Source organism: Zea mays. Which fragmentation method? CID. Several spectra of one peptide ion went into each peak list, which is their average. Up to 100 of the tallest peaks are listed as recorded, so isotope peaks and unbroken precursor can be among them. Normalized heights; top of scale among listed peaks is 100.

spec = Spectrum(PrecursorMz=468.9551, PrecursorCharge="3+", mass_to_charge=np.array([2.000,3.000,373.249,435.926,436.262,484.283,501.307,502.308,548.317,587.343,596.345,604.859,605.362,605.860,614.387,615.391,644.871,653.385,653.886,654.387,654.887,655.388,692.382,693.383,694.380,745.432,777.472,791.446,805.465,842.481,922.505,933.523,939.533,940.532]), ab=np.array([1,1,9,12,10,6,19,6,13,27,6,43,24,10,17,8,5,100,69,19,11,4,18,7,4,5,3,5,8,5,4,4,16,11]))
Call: VPLRPPMLQVVR
Probability correct: 99%
Not ruled out: none in contention
Formula: C64H113N19O14S; Explained intensity: 91%; Bond coverage: 9 of 11; Residues whose order the peaks leave open: V10-R12
Fragment matches: {"373.249": "y3", "435.926": "y11(3+)", "436.262": "y11(3+) M+1", "484.283": "y4-NH3", "501.307": "y4", "502.308": "y4 M+1", "548.317": "y9(2+)", "596.345": "y10-NH3(2+)", "604.859": "y10(2+)", "605.362": "y10(2+) M+1", "605.860": "y10(2+) M+2", "614.387": "y5", "615.391": "y5 M+1", "644.871": "y11-NH3(2+)", "653.385": "y11(2+)", "653.886": "y11(2+) M+1", "654.387": "y11(2+) M+2", "654.887": "y11(2+) M+3", "692.382": "internal PLRPPM", "693.383": "internal PLRPPM M+1", "694.380": "internal PLRPPM M+2", "745.432": "y6", "791.446": "b7", "842.481": "y7", "922.505": "y8-NH3", "939.533": "y8", "940.532": "y8 M+1"}